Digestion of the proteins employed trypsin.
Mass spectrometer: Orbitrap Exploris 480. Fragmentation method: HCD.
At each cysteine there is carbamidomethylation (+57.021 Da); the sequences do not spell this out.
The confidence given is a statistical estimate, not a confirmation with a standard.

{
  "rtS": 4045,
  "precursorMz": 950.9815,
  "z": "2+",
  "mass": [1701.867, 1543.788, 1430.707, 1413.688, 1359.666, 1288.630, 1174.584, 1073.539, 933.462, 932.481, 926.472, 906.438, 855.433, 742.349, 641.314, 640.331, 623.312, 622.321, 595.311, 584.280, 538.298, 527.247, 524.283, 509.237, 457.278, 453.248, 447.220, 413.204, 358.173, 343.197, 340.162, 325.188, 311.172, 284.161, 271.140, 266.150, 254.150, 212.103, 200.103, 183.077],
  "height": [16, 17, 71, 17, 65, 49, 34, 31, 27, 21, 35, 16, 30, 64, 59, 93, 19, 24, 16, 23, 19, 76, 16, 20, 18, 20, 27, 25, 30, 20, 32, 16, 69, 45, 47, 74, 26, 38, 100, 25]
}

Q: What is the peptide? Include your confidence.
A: AQASLAANTFAITGHGENK (near certain)

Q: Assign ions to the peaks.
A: {"447.220": "y4", "584.280": "y5 +H", "742.349": "y7 +TG", "855.433": "y8 +I", "926.472": "y9 +A", "1073.539": "y10 +F", "1174.584": "y11 +T", "1288.630": "y12 +N", "1359.666": "y13 +A", "1430.707": "y14 +A", "1543.788": "y15 +L", "1701.867": "y17 +AS", "200.103": "b2 +AQ", "271.140": "b3 +A", "358.173": "b4 +S", "1413.688": "y14-NH3", "183.077": "b2-NH3", "340.162": "b4-H2O", "453.248": "b5-H2O", "524.283": "b6-H2O", "343.197": "int. ASLA"}